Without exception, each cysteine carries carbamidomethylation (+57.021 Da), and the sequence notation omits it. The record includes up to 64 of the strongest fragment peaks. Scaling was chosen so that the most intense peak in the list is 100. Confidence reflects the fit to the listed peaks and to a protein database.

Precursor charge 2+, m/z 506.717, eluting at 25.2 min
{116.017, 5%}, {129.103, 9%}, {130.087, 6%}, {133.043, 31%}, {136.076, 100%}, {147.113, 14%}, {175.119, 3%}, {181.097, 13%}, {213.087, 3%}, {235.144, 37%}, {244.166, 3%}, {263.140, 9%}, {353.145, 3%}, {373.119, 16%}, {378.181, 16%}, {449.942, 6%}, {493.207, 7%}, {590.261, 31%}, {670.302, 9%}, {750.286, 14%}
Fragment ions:
y1: 147.113
y3: 378.181
y4: 493.207
y5: 590.261
y6: 750.286
b2: 263.140
y1-18: 129.103
y1-17: 130.087
a2: 235.144
int PD: 213.087
int CPD: 373.119
C(cam) immonium: 133.043
Y immonium: 136.076
Plausible peptides:
- VYCPDCAK - 99%
Share of listed intensity explained: 87%
Backbone bonds with an ion: 5 of 7
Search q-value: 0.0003
Source protein: Four and a half LIM domains protein 1 (FHL1, A0A9L0R1E1)
Location: 370-377
Residues whose order the peaks leave open: V1-Y2, C6-A7

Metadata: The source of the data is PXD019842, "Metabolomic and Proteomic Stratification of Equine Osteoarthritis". The analysed material came from Equus caballus. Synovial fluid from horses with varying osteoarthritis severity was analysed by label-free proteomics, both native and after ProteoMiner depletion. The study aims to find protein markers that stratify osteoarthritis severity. Synovial fluid treated with hyaluronidase and filtered; native or ProteoMiner-depleted; trypsin (plus Lys-C for depleted) digestion; nanoLC Q Exactive, 60, 90 or 120 min gradients. Conditions of this sample: material: synovial fluid; extract: ProteoMiner depleted. Proteins were cut into peptides with trypsin. The instrument in this experiment was Q Exactive.